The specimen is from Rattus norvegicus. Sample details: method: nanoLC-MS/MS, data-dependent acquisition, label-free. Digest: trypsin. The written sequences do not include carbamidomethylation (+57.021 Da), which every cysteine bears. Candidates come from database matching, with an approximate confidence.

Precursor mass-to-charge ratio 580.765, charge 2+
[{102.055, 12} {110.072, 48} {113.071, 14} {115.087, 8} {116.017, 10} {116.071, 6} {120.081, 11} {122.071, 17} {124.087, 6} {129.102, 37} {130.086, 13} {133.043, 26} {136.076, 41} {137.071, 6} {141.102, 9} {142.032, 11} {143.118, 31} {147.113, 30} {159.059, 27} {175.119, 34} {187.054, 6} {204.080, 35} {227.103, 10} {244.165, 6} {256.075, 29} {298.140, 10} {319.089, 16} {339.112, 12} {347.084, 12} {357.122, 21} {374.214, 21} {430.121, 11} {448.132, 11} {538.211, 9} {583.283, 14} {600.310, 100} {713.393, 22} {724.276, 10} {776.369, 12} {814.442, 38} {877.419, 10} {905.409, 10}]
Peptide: [Delta:H(2)C(2)]-CCTLPEAQR (confidence 90%)
Modified residues: an acetaldehyde adduct on the N-terminus; Calculated mass: 1159.5114 Da; Intensity explained: 44%; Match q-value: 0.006; From protein: Albumin (Alb, P02770); Protein positions: 461-469; Residues whose order the peaks leave open: P5-E6, A7-Q8
Ion assignments: 102.055 [E immonium], 133.043 [C(cam) immonium], 159.059 [a1], 175.119 [y1], 187.054 [b1], 298.140 [internal PEA], 319.089 [a2], 347.084 [b2], 374.214 [y3], 430.121 [b3-H2O], 448.132 [b3], 583.283 [y5-NH3], 600.310 [y5], 713.393 [y6], 814.442 [y7]